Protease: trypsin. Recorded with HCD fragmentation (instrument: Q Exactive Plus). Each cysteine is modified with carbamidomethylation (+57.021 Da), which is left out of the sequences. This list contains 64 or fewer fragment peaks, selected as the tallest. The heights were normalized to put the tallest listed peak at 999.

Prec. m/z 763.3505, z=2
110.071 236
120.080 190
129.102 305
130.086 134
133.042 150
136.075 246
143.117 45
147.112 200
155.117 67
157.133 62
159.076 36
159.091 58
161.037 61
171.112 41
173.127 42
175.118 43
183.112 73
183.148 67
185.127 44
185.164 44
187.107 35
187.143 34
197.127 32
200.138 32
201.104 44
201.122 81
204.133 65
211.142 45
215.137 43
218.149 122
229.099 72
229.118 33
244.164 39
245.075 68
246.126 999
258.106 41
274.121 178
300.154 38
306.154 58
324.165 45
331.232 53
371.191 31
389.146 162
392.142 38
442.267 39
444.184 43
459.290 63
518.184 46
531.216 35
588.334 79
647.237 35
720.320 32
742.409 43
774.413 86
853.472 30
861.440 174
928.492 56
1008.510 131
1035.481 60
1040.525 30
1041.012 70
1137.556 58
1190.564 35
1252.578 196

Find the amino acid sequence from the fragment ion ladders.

The precursor ion at m/z 763.3505 carries charge 2+, so its neutral mass is 1524.686 Da.

y ladder, starting at 19.018 for water plus a proton, read from the C-terminus:
y1 147.112: +128.094 = K
y2 218.149: +71.037 = A
y3 331.232: +113.083 = L/I
y4 459.290: +128.058 = Q
y5 588.334: +129.044 = E
y6 774.413: +186.079 = W
y7 861.440: +87.027 = S
y8 1008.510: +147.070 = F
y9 1137.556: +129.046 = E
y10 1252.578: +115.022 = D
Between the last y ion and the whole peptide (MH+): 273.12 = a gap consistent with C(+57.02) + L/I, or S + W

With a proton (1.007) as the starting point, the b ladder from the N-terminus reads:
b2 274.121: +273.114 = a gap consistent with C(+57.02) + L/I, or S + W
b3 389.146: +115.025 = D
b4 518.184: +129.038 = E

Sequence with mass gaps: <273.114>DEFSWEQLAK. Read L as L or I.

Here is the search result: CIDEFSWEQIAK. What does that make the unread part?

C[Carbamidomethyl]I accounts for the 273.114 gap (calc. 273.115).
Peptide mass: 1524.692 Da (calculated).

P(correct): 99%
Ions assigned: 147.11 y1, 218.15 y2, 331.23 y3, 459.29 y4, 588.33 y5, 774.41 y6, 861.44 y7, 1008.51 y8, 1137.56 y9, 1252.58 y10, 274.12 b2, 389.15 b3, 518.18 b4, 129.10 y1-18, 130.09 y1-17, 200.14 y2-18, 201.12 y2-17, 442.27 y4-17, 133.04 a1, 246.13 a2, 157.13 int(IA-28), 185.13 int(IA), 229.12 int(ID), 245.08 int(DE), 258.11 int(EQ), 371.19 int(EQI), 392.14 int(DEF), 444.18 int(WEQ), 531.22 int(SWEQ), 120.08 imm F, 159.09 imm W